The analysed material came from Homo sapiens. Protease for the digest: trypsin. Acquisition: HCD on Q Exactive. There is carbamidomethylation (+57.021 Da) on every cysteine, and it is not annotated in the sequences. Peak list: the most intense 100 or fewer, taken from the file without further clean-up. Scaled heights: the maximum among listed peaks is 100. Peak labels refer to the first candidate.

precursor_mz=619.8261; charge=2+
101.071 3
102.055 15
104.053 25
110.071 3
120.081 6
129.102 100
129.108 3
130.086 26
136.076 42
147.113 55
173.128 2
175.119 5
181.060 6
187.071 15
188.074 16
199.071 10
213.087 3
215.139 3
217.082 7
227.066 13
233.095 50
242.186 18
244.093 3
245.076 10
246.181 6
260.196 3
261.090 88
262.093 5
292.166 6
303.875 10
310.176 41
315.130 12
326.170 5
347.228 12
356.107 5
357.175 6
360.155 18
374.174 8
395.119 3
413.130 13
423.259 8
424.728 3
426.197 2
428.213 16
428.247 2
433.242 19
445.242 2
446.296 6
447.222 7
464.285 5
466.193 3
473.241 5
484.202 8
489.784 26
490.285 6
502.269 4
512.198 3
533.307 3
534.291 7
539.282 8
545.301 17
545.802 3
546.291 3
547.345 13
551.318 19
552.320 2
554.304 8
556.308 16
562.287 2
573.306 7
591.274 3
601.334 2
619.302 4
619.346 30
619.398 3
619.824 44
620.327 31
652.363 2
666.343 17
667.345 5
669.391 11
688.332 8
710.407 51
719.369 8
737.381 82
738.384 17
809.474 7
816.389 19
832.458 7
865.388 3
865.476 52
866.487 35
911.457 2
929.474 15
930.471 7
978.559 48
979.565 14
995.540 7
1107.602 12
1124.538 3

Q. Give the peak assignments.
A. 147.11: y1 | 310.18: y2 | 423.26: y3 | 551.32: y4 | 666.34: y5 | 737.38: y6 | 865.48: y7 | 433.24: y7^2+ | 978.56: y8 | 489.78: y8^2+ | 1107.60: y9 | 554.30: y9^2+ | 261.09: b2 | 374.17: b3 | 502.27: b4 | 573.31: b5 | 688.33: b6 | 816.39: b7 | 929.47: b8 | 129.10: y1-H2O | 130.09: y1-NH3 | 292.17: y2-H2O | 533.31: y4-H2O | 534.29: y4-NH3 | 719.37: y6-H2O | 424.73: y7-NH3^2+ | 545.30: y9-H2O^2+ | 911.46: b8-H2O | 233.10: a2 | 619.82: precursor^2+ | 187.07: int. AD | 242.19: int. LK | 244.09: int. DQ | 315.13: int. ADQ | 357.18: int. DQL | 428.21: int. ADQL | 428.25: int. LKAD | 101.07: Imm-Q | 102.06: Imm-E | 104.05: Imm-M | 136.08: Imm-Y | 262.09: b2 13C | 490.29: y8^2+ 13C | 545.80: y9-H2O^2+ 13C | 552.32: y4 13C | 620.33: precursor^2+ 13C | 667.35: y5 13C | 738.38: y6 13C | 930.47: b8 13C | 979.57: y8 13C

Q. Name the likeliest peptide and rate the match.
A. MELKADQLYK (confidence 0.99)

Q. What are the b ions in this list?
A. b2, b3, b4, b5, b6, b7 and b8.